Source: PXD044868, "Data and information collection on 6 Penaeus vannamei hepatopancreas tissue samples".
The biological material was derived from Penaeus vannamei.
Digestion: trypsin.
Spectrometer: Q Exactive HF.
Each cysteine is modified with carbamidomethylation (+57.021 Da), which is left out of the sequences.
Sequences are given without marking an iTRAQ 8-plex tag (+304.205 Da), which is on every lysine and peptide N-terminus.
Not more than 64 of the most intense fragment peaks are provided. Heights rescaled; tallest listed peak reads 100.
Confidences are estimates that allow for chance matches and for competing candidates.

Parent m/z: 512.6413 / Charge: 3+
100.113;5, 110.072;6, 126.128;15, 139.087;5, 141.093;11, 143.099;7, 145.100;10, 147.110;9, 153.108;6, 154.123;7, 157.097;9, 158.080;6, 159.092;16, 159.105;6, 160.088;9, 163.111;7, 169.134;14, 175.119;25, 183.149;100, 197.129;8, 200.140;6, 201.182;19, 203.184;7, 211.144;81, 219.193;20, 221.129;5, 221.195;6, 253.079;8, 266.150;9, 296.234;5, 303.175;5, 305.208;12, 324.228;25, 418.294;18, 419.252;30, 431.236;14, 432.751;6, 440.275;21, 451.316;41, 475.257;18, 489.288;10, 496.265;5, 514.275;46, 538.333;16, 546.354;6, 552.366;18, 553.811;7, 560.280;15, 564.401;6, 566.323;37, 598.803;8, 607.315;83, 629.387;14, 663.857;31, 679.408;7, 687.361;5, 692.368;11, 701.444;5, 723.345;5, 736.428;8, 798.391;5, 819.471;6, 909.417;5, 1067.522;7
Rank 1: NFIGTFTK (99%)
Calculated monoisotopic mass: 1534.8969 Da
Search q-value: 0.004
Taxon: Penaeus vannamei
Stretches of unproven order: T5-F6
What each peak is: 451.316 -> y1; 552.366 -> y2; 419.252 -> b1; 566.323 -> b2; 679.408 -> b3; 736.428 -> b4; 819.471 -> b5-H2O; 538.333 -> a2